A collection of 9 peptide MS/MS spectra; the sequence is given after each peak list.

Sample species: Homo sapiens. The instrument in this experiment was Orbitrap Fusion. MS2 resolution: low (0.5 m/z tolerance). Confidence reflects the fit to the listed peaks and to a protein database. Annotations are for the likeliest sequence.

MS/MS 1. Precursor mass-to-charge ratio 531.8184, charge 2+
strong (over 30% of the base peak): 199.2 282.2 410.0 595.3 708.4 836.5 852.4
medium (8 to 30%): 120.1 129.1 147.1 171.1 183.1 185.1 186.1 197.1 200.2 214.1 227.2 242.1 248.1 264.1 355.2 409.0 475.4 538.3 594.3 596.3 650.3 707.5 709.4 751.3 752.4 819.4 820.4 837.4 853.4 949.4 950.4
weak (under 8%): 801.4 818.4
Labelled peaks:
m/z 185.1: y(1) +R[Label:13C(6)15N(4)]
m/z 282.2: y(2) +P
m/z 538.3: y(4) +QQ
m/z 595.3: y(5) +G
m/z 708.4: y(6) +L
m/z 836.5: y(7) +Q
m/z 949.4: y(8) +L
m/z 475.4: y(8)^2
m/z 227.2: b(2) +LL
m/z 355.2: b(3) +Q
m/z 264.1: y(2)-H2O
m/z 818.4: y(7)-H2O
m/z 819.4: y(7)-NH3
m/z 199.2: a(2)
m/z 596.3: y(5) 13C
m/z 709.4: y(6) 13C
m/z 820.4: y(7)-NH3 13C
m/z 837.4: y(7) 13C
m/z 950.4: y(8) 13C
Call: LLQLGQQPR[Label:13C(6)15N(4)] 99%
Monoisotopic mass: 1061.6221 Da
Precursor error: +0.1 ppm
Protein match: Plakophilin-3 (PKP3, Q9Y446)

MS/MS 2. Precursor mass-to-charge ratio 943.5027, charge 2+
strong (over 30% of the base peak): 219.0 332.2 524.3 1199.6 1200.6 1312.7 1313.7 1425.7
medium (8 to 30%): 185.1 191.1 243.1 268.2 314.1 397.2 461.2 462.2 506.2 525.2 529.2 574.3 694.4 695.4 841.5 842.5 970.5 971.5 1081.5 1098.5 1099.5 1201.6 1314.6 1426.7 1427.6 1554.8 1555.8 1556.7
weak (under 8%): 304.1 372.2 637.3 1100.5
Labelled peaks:
m/z 185.1: y(1) +R[Label:13C(6)15N(4)]
m/z 524.3: y(4) +PIE
m/z 637.3: y(5) +I
m/z 694.4: y(6) +G
m/z 841.5: y(7) +F
m/z 970.5: y(8) +E
m/z 1098.5: y(9) +Q
m/z 1199.6: y(10) +T
m/z 1312.7: y(11) +L
m/z 1425.7: y(12) +L
m/z 1554.8: y(13) +E
m/z 219.0: b(2) +M[Oxidation]A
m/z 332.2: b(3) +L
m/z 461.2: b(4) +E
m/z 574.3: b(5) +L
m/z 506.2: y(4)-H2O
m/z 1081.5: y(9)-NH3
m/z 191.1: a(2)
m/z 304.1: a(3)
m/z 314.1: y(2) or b(3)-H2O
m/z 462.2: b(4) 13C
m/z 525.2: y(4) 13C
m/z 695.4: y(6) 13C
m/z 842.5: y(7) 13C
m/z 971.5: y(8) 13C
m/z 1099.5: y(9) 13C
m/z 1200.6: y(10) 13C
m/z 1313.7: y(11) 13C
m/z 1426.7: y(12) 13C
Call: M[Oxidation]ALELLTQEFGIPIER[Label:13C(6)15N(4)] 99%
Monoisotopic mass: 1884.9895 Da
Precursor error: +0.7 ppm
Protein match: Alanine--tRNA ligase, cytoplasmic (AARS1, P49588)

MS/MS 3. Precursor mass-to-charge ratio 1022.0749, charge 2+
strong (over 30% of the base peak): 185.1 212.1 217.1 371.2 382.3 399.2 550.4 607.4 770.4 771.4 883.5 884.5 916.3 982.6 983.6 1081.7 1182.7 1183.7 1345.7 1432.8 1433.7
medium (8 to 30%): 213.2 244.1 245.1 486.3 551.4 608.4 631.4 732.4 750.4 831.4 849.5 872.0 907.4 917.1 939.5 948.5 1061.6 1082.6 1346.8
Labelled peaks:
m/z 212.1: y(2) +GK[Label:13C(6)15N(2)]
m/z 382.3: y(4) +GL
m/z 550.4: y(6) +PA
m/z 607.4: y(7) +G
m/z 770.4: y(8) +Y
m/z 883.5: y(9) +L
m/z 982.6: y(10) +V
m/z 1081.7: y(11) +V
m/z 1182.7: y(12) +T
m/z 1345.7: y(13) +Y
m/z 1432.8: y(14) +S
m/z 916.3: y(18)^2
m/z 213.2: b(2) +VL
m/z 1061.6: b(10)
m/z 185.1: a(2)
m/z 551.4: y(6) 13C
m/z 608.4: y(7) 13C
m/z 771.4: y(8) 13C
m/z 884.5: y(9) 13C
m/z 983.6: y(10) 13C
m/z 1082.6: y(11) 13C
m/z 1183.7: y(12) 13C
m/z 1346.8: y(13) 13C
m/z 1433.7: y(14) 13C
Call: VLPGPFSYTVVLYGPAGLGK[Label:13C(6)15N(2)] 99%
Monoisotopic mass: 2042.1332 Da
Precursor error: +1.0 ppm
Protein match: NACHT, LRR and PYD domains-containing protein 2 (NLRP2, Q9NX02)

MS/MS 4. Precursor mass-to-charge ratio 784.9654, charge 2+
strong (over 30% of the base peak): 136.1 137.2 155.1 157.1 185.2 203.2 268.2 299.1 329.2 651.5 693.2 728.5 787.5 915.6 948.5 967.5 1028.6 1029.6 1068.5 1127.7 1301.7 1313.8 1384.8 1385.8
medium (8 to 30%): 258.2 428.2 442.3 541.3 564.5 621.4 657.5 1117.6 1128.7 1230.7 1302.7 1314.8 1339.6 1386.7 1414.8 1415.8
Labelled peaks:
m/z 155.1: y(1) +K[Label:13C(6)15N(2)]
m/z 268.2: y(2) +I
m/z 621.4: y(6)
m/z 787.5: y(7) +R[Label:13C(6)15N(4)]
m/z 915.6: y(8) +Q
m/z 1028.6: y(9) +I
m/z 1127.7: y(10) +V
m/z 564.5: y(10)^2
m/z 1313.8: y(12) +GE
m/z 657.5: y(12)^2
m/z 1384.8: y(13) +A
m/z 693.2: y(13)^2
m/z 728.5: y(14)^2 +A
m/z 185.2: b(2) +IA
m/z 442.3: b(5) +AGE
m/z 541.3: b(6) +V
m/z 948.5: b(9) +IQR[Label:13C(6)15N(4)]
m/z 1230.7: b(12) +PAN
m/z 1301.7: b(13) +A
m/z 651.5: b(13)^2
m/z 1414.8: b(14) +I
m/z 137.2: y(1)-H2O
m/z 157.1: a(2)
m/z 1029.6: y(9) 13C
m/z 1128.7: y(10) 13C
m/z 1302.7: b(13) 13C
m/z 1314.8: y(12) 13C
m/z 1385.8: y(13) 13C
m/z 1415.8: b(14) 13C
Call: IAAGEVIQR[Label:13C(6)15N(4)]PANAIK[Label:13C(6)15N(2)] 99%
Monoisotopic mass: 1567.9165 Da
Precursor error: -0.2 ppm
Protein match: DNA mismatch repair protein Mlh1 (MLH1, P40692)

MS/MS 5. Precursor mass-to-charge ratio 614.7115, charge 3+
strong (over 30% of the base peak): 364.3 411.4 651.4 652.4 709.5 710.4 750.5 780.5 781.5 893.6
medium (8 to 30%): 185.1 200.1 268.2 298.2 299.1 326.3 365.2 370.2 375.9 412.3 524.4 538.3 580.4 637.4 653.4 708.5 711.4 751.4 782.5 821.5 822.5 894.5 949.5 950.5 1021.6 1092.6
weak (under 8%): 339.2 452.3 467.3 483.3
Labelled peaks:
m/z 185.1: y(1) +R[Label:13C(6)15N(4)]
m/z 298.2: y(2) +I
m/z 524.4: y(4) +LL
m/z 652.4: y(5) +Q
m/z 709.5: y(6) +G
m/z 780.5: y(7) +A
m/z 893.6: y(8) +L
m/z 1021.6: y(9) +Q
m/z 1092.6: y(10) +A
m/z 452.3: b(5)
m/z 580.4: b(6) +Q
m/z 651.4: b(7) +A
m/z 326.3: b(7)^2
m/z 750.5: b(8) +V
m/z 375.9: b(8)^2
m/z 821.5: b(9) +A
m/z 949.5: b(10) +Q
m/z 411.4: b(9)^2 or y(3)
m/z 653.4: y(5) 13C
m/z 710.4: y(6) 13C
m/z 781.5: y(7) 13C
m/z 822.5: b(9) 13C
m/z 894.5: y(8) 13C
m/z 950.5: b(10) 13C
Call: LPAVAQAVAQLAGQLLIR[Label:13C(6)15N(4)] 99%
Monoisotopic mass: 1841.1126 Da
Precursor error: +0.0 ppm
Protein match: Transferrin receptor protein 2 (TFR2, Q9UP52)

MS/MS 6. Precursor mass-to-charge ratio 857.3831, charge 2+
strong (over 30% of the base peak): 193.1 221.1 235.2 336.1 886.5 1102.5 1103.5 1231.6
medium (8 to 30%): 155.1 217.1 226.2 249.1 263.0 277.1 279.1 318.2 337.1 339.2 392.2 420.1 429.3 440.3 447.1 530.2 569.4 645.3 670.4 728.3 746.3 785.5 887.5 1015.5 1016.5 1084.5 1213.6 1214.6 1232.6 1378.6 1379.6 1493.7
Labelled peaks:
m/z 155.1: y(1) +K[Label:13C(6)15N(2)]
m/z 226.2: y(2) +A
m/z 339.2: y(3) +I
m/z 440.3: y(4) +T
m/z 569.4: y(5) +E
m/z 670.4: y(6) +T
m/z 785.5: y(7) +D
m/z 886.5: y(8) +T
m/z 1015.5: y(9) +E
m/z 1102.5: y(10) +S
m/z 1231.6: y(11) +E
m/z 1378.6: y(12) +F
m/z 1493.7: y(13) +D
m/z 221.1: b(2) +GY
m/z 336.1: b(3) +D
m/z 1084.5: y(10)-H2O
m/z 1213.6: y(11)-H2O
m/z 318.2: b(3)-H2O
m/z 193.1: a(2)
m/z 887.5: y(8) 13C
m/z 1016.5: y(9) 13C
m/z 1103.5: y(10) 13C
m/z 1232.6: y(11) 13C
m/z 1379.6: y(12) 13C
Call: GYDFESETDTETIAK[Label:13C(6)15N(2)] 99%
Monoisotopic mass: 1712.7508 Da
Precursor error: +0.5 ppm
Protein match: Glutamine--fructose-6-phosphate aminotransferase [isomerizing] 1 (GFPT1, Q06210)

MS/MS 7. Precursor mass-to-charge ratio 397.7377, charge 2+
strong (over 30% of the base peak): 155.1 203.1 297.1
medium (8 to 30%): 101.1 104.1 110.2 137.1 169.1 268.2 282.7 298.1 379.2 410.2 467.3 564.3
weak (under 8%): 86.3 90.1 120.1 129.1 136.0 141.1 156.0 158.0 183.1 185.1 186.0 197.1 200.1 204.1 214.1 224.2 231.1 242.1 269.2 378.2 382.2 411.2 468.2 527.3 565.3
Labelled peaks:
m/z 155.1: y(1) +K[Label:13C(6)15N(2)]
m/z 268.2: y(2) +L
m/z 467.3: y(4) +AQ
m/z 564.3: y(5) +P
m/z 282.7: y(5)^2
m/z 231.1: b(2) +VM
m/z 527.3: b(5) +PAQ
m/z 137.1: y(1)-H2O
m/z 378.2: y(3)-H2O
m/z 379.2: y(3)-NH3
m/z 203.1: a(2)
m/z 86.3: Imm-L/I
m/z 104.1: Imm-M
m/z 468.2: y(4) 13C
m/z 565.3: y(5) 13C
Call: VMPAQLK[Label:13C(6)15N(2)] 98%
Monoisotopic mass: 793.4611 Da
Precursor error: -0.4 ppm
Protein match: 26S proteasome non-ATPase regulatory subunit 1 (PSMD1, Q99460)

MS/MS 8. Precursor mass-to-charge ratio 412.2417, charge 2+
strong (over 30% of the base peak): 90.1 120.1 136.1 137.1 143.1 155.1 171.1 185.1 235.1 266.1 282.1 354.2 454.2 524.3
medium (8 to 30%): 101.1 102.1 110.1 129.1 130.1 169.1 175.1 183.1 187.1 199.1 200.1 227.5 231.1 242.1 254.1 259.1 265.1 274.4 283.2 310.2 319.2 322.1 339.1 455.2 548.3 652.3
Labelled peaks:
m/z 155.1: y(1) +K[Label:13C(6)15N(2)]
m/z 354.2: y(3) +AQ
m/z 524.3: y(5) +GL
m/z 319.2: y(6)^2 +L
m/z 187.1: b(2) +EG
m/z 137.1: y(1)-H2O
m/z 265.1: y(2)-H2O
m/z 169.1: b(2)-H2O
m/z 282.1: b(3)-H2O
m/z 339.1: b(4)-H2O
m/z 652.3: b(7)-NH3
m/z 102.1: a(1)
Call: EGLGLAQK[Label:13C(6)15N(2)] 99%
Monoisotopic mass: 822.4691 Da
Precursor error: -0.3 ppm
Protein match: CCR4-NOT transcription complex subunit 3 (CNOT3, O75175)

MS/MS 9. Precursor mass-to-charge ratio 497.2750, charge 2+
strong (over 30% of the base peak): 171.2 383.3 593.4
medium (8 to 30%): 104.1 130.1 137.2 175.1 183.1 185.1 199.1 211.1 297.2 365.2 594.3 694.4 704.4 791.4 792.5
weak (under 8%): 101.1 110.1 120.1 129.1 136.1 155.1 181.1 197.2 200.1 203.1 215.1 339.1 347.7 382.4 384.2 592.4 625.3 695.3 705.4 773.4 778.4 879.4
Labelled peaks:
m/z 185.1: y(1) +R[Label:13C(6)15N(4)]
m/z 383.3: y(3) +PT
m/z 593.4: y(5) +PI
m/z 297.2: y(5)^2
m/z 694.4: y(6) +T
m/z 347.7: y(6)^2
m/z 791.4: y(7) +P
m/z 203.1: b(2) +MA
m/z 365.2: y(3)-H2O
m/z 773.4: y(7)-H2O
m/z 175.1: a(2)
m/z 384.2: y(3) 13C
m/z 594.3: y(5) 13C
m/z 695.3: y(6) 13C
m/z 792.5: y(7) 13C
Call: MAPTPIPTR[Label:13C(6)15N(4)] 99%
Monoisotopic mass: 992.5353 Da
Precursor error: +0.2 ppm
Protein match: Drebrin (DBN1, Q16643)